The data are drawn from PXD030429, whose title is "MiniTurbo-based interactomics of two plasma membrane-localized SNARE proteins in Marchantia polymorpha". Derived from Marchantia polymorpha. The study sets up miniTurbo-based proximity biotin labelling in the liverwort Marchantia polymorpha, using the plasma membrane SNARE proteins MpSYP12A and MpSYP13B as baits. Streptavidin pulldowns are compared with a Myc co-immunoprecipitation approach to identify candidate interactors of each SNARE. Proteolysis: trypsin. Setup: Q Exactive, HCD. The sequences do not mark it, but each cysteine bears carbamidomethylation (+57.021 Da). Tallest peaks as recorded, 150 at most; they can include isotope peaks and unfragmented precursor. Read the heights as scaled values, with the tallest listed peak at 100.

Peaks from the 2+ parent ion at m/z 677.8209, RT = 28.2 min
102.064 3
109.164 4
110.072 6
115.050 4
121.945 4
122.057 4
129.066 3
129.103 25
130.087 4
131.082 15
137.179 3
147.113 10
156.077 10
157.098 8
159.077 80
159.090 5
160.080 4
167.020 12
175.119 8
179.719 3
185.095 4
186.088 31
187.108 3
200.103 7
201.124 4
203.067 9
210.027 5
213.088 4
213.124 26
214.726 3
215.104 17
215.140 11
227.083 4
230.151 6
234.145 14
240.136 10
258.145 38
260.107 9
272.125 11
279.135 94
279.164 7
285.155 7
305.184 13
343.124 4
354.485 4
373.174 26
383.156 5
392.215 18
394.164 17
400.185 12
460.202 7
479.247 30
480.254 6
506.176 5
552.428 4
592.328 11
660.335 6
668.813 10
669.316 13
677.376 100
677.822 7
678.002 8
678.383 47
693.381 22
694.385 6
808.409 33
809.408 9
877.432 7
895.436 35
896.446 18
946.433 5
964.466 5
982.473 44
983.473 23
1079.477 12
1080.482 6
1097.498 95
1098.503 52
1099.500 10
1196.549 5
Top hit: TGVDSSDTLSSASK (confidence 99%)
Chemical formula: C53H91N15O26; Calculated mass: 1353.6260 Da; Precursor error: +0.9 ppm; Intensity explained: 62%; Backbone bonds with an ion: 12 of 13; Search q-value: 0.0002; Protein match: C2H2-type domain-containing protein (AXG93_2294s1380, A0A176WEI8); Species: Marchantia polymorpha; Observed mass: 1353.627 Da
Fragment matches: y1 = 147.113, y2 = 234.145, y3 = 305.184, y4 = 392.215, y5 = 479.247, y6 = 592.328, y7 = 693.381, y8 = 808.409, y9 = 895.436, y10 = 982.473, y11 = 1097.498, b2 = 159.077, b3 = 258.145, b4 = 373.174, b5 = 460.202, y1-18 = 129.103, y1-17 = 130.087, y9-18 = 877.432, y10-18 = 964.466, y11-18 = 1079.477, b3-18 = 240.136, a2 = 131.082, a3 = 230.151, p-18^2+ = 668.813, p-17^2+ = 669.316, p^2+ = 677.822, GV internal = 157.098, VD-28 internal = 187.108, LS internal = 201.124, DS internal = 203.067, VD internal = 215.104, TL internal = 215.140, GVD internal = 272.125, b2 isotope = 160.080, y5 isotope = 480.254, y7 isotope = 694.385, y8 isotope = 809.408, y9 isotope = 896.446, y10 isotope = 983.473, y11-18 isotope = 1080.482, y11 isotope = 1098.503, y11 2nd isotope = 1099.500